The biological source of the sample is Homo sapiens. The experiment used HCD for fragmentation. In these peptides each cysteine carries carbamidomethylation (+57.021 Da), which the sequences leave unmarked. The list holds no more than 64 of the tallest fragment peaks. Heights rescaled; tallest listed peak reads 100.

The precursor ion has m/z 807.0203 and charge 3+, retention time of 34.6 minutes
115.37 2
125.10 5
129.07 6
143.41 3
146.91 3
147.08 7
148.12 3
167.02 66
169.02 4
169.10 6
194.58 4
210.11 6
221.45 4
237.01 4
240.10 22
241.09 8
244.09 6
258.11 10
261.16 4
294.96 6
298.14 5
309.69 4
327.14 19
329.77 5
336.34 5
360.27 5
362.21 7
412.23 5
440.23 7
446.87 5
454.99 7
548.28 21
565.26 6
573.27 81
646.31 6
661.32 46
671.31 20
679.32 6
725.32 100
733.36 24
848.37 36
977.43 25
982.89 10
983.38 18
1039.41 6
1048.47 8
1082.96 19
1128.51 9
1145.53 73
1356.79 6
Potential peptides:
1) KEQSICAAEEQPAEDGQGETNK, 0.90
PTMs: only the fixed ones; Monoisotopic mass: 2418.0605 Da; Precursor error: -8.9 ppm; Matched intensity: 38%; Observed mass: 2418.039 Da
Peak labels: 261.16 [y2], 362.21 [y3], 548.28 [y5], 565.26 [b10-NH3^2], 573.27 [y11^2], 733.36 [y7], 848.37 [y8], 977.43 [y9], 1048.47 [y10], 1128.51 [b10-H2O], 1145.53 [y11]